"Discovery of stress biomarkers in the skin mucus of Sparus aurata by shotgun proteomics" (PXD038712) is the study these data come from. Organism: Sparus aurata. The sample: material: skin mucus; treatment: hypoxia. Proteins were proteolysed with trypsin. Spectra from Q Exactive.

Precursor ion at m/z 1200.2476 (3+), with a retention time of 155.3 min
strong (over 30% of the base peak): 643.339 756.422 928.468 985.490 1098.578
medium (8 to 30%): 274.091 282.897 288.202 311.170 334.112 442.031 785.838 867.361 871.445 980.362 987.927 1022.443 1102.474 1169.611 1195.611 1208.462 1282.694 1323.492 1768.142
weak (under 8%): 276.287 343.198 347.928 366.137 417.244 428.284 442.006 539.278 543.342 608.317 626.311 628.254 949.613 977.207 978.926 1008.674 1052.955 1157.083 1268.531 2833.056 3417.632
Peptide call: ASDVDSAC(cam)SSLDDPELAQLSAAILALGGDLPEELR
Certainty: 90%
Theoretical neutral mass: 3597.7356 Da
Share of listed intensity explained: 65%
Backbone bonds with an ion: 13 of 34
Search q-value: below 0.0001
Organism: Sparus aurata
Residues whose order the peaks leave open: A1-S10, L11-D12, P14-I23, P31-E32, L34-R35
Fragment matches:
288.202	y2
343.198	int. LSAA
417.244	y3
539.278	int. PELAQ
626.311	y5-NH3
628.254	b7-H2O
643.339	y5
756.422	y6
871.445	y7
928.468	y8
980.362	b10
985.490	y9
1098.578	y10
1169.611	y11
1208.462	b12
1282.694	y12
1323.492	b13